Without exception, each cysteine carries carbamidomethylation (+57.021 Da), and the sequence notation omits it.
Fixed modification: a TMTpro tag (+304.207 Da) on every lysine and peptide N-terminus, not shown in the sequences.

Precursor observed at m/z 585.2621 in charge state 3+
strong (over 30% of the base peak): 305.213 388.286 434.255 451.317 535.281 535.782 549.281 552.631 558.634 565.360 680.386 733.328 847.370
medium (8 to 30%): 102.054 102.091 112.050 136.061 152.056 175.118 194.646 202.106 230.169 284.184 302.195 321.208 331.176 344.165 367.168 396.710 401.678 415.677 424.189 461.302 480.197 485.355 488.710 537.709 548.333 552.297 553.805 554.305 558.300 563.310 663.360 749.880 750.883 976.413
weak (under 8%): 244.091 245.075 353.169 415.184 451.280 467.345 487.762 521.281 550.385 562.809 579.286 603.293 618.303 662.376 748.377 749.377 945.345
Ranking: {"EDS(ph)DNEDNK": "very strong"}
Bond coverage: 6 of 8
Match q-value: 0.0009
Neutral mass: 1752.764 Da
Cleavage: one end was not made by the enzyme
Order not fixed by the main ion series: S3-N5
What each peak is: 451.317: y1 +K; 565.360: y2 +N; 680.386: y3 +D; 434.255: b1 +E; 549.281: b2 +D; 945.345: b5 +S(ph)DN; 548.333: y2-NH3; 662.376: y3-H2O; 663.360: y3-NH3; 618.303: b3-H3PO4; 733.328: b4-H3PO4; 847.370: b5-H3PO4; 976.413: b6-H3PO4; 521.281: a2; 102.054: imm. E; 305.213: cleaved tag

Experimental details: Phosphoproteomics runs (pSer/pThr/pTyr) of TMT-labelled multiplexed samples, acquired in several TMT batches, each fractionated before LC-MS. Sample details: fraction: 1. For digestion, trypsin was used. MS/MS fragmentation: HCD.